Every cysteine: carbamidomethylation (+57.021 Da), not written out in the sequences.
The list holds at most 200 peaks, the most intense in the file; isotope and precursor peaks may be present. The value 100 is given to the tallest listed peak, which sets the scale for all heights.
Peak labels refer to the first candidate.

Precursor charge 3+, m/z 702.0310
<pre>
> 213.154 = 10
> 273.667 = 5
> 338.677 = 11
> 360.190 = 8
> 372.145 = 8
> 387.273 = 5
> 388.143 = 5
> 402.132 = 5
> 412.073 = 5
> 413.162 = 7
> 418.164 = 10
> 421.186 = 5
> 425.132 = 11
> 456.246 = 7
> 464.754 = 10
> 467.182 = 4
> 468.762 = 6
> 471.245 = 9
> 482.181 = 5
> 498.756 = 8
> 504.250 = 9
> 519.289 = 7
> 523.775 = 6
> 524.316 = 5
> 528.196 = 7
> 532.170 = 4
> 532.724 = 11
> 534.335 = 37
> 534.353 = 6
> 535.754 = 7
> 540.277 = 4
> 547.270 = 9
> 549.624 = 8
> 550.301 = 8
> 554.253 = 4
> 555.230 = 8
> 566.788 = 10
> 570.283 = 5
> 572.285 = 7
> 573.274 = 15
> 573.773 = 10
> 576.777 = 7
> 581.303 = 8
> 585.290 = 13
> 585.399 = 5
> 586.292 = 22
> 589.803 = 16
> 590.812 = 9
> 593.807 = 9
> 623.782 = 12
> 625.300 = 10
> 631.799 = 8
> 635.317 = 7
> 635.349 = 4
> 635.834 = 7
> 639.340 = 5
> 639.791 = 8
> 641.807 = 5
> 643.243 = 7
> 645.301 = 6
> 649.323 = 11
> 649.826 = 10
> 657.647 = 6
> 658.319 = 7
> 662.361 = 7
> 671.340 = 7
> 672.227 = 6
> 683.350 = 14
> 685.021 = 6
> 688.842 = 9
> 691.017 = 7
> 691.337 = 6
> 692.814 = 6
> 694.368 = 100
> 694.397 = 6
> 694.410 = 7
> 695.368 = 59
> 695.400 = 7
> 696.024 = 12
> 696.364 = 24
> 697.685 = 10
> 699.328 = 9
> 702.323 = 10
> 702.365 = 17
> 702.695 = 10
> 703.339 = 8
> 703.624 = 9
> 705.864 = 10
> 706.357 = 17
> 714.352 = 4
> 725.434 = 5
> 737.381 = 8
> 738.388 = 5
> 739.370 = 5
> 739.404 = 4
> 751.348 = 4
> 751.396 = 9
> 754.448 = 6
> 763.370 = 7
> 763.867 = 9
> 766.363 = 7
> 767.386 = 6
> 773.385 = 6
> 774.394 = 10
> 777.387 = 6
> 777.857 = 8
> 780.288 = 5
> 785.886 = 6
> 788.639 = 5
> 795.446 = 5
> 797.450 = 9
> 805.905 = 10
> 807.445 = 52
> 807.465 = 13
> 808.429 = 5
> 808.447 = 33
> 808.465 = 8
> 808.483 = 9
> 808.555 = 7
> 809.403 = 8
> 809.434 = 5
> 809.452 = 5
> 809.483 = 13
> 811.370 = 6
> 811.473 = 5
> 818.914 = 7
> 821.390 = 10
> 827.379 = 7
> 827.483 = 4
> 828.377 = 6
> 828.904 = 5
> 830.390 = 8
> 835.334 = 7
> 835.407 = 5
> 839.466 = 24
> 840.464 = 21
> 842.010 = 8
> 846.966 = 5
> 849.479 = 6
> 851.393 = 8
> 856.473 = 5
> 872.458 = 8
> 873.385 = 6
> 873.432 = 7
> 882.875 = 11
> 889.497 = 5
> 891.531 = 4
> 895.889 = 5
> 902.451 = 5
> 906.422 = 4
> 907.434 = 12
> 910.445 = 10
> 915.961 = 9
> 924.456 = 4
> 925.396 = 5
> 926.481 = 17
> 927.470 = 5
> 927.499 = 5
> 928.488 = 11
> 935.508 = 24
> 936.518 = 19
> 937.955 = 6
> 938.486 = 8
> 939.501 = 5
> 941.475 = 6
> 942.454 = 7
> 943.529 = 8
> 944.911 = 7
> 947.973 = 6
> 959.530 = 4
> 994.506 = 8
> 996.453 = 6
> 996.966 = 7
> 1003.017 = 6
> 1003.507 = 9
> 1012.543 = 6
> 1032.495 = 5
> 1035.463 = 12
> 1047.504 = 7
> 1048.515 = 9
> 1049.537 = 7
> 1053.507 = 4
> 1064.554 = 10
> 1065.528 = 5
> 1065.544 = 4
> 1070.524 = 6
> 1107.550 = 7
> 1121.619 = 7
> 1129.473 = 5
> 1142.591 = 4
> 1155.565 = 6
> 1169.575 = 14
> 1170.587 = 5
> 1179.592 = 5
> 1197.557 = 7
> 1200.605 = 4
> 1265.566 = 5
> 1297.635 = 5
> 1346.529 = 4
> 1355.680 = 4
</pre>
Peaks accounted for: 387.273 [y(3) +LVR] | 534.335 [y(4) +F] | 694.368 [y(5) +C] | 807.445 [y(6) +L] | 935.508 [y(7) +Q] | 1064.554 [y(8) +E] | 589.803 [y(9)^2 +N] | 938.486 [y(16)^2] | 1003.017 [y(17)^2 +E] | 639.340 [b(6)] | 839.466 [b(8) +LS] | 926.481 [b(9) +S] | 1169.575 [b(11) +NE] | 585.290 [b(11)^2] | 1297.635 [b(12) +Q] | 649.323 [b(12)^2] | 705.864 [b(13)^2 +L] | 785.886 [b(14)^2 +C] | 915.961 [b(16)^2 +FL] | 523.775 [y(8)-18^2] | 808.429 [y(14)-18^2] | 872.458 [y(15)-18^2] | 994.506 [y(17)-17^2] | 550.301 [b(5)-18] | 576.777 [b(11)-17^2] | 907.434 [b(16)-17^2] | 696.024 [prec-18^3] | 421.186 [LCF internal] | 456.246 [PALSS internal] | 570.283 [PALSSN internal] | 649.826 [b(12)^2 13C] | 695.368 [y(5) 13C] | 696.364 [prec-18^3 13C] | 808.447 [y(6) 13C] | 840.464 [b(8) 13C] | 936.518 [y(7) 13C] | 1170.587 [b(11) 13C]
Interpretation: VENKPALSSNEQLCFLVR
Confidence in the match: high, 99%
Alternatives: nothing close
Modifications: only the fixed ones
Mass error: -3.4 ppm
Cleavages seen: 12 of 17
Protein's organism: Homo sapiens
Observed mass: 2103.071 Da
Stretches of unproven order: N3-A6, L7-S8, V17-R18

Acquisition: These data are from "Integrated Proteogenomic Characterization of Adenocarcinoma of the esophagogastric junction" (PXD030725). Species of origin: Homo sapiens. Conditions of this sample: material: esophagogastric junction tissue. The digesting enzyme was trypsin. The data come from autoflex.